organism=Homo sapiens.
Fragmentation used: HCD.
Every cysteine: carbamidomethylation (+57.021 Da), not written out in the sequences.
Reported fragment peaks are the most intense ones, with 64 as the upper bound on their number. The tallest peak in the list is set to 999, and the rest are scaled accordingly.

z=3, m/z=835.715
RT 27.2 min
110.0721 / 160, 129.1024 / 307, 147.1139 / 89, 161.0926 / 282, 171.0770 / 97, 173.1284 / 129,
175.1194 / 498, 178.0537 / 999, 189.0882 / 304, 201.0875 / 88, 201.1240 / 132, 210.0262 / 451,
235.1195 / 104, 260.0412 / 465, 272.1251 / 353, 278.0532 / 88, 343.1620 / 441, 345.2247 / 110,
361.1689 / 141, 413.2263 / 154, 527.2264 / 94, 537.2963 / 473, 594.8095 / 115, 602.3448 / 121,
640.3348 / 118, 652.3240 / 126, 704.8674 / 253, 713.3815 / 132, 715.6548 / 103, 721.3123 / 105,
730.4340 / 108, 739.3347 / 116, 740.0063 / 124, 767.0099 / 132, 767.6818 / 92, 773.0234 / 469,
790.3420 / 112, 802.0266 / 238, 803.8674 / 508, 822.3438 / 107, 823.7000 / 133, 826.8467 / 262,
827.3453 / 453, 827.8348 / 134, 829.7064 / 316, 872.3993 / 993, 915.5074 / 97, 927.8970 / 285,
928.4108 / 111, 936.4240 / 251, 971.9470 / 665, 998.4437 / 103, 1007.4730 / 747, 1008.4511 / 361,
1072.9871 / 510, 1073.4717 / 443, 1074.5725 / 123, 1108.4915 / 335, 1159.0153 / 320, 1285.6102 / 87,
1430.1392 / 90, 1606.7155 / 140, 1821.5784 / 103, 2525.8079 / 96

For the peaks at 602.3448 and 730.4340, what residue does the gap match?
The residue matching the gap of 128.0892 is lysine (K), residue mass 128.0950.

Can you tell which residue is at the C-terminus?
Arginine, i.e. R.

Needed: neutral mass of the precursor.
2504.123 Da = 3 × (m/z − 1.00728).

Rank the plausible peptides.
TSTAMAAQHGMDDDGTGQKQIWR - almost certain

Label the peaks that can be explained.
imm H: 110.0721
a2: 161.0926
b2-H2O: 171.0770
y1: 175.1194
b2: 189.0882
b3-H2O: 272.1251
b4-H2O: 343.1620
b4: 361.1689
y9 2+: 537.2963
y10 2+: 594.8095
y4: 602.3448
y11 2+: 652.3240
y5: 730.4340
y20 3+: 739.3347
y21 3+: 773.0234
y22 3+: 802.0266
y14 2+: 803.8674
precursor-H2O 3+: 829.7064
y15 2+: 872.3993
y7: 915.5074
y16-NH3 2+: 927.8970
y16 2+: 936.4240
y17 2+: 971.9470
y18-H2O 2+: 998.4437
y18 2+: 1007.4730
b21 2+: 1072.9871
y20 2+: 1108.4915
y21 2+: 1159.0153
y11-H2O: 1285.6102
y14: 1606.7155